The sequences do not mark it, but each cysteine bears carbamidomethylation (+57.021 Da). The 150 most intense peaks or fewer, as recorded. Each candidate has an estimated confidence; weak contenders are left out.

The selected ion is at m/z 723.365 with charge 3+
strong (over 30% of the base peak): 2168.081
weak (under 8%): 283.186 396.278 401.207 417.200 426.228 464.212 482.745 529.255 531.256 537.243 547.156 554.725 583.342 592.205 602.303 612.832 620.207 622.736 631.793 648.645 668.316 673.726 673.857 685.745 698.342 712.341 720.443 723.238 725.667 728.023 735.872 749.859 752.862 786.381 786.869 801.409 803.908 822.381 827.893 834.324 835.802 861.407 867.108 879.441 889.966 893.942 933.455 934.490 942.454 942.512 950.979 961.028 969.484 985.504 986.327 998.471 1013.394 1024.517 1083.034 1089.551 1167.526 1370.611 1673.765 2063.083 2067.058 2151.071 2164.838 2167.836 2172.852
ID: TPALISDYK(hib)EYHTDTTVK
ID confidence: 0.20
Also possible: TPALISDYKEYHTDTTVK(hib) 0.05; something unlisted 0.75
Observed mass: 2167.073 Da
Ion assignments (first sequence):
ion	m/z
y7++	401.207
y8++	482.745
b6	583.342
y11++	735.872
b12++	752.862
y7	801.409
y13-H2O++	827.893
y16++	985.504
y17	2067.058
precursor	2168.081

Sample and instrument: Organism(s): Mus musculus. Experimental condition: material: kidney. enzyme=trypsin. Mass spectrometer: timsTOF Pro. Where isotope peaks gave a fragment's charge, it was converted to its singly charged m/z.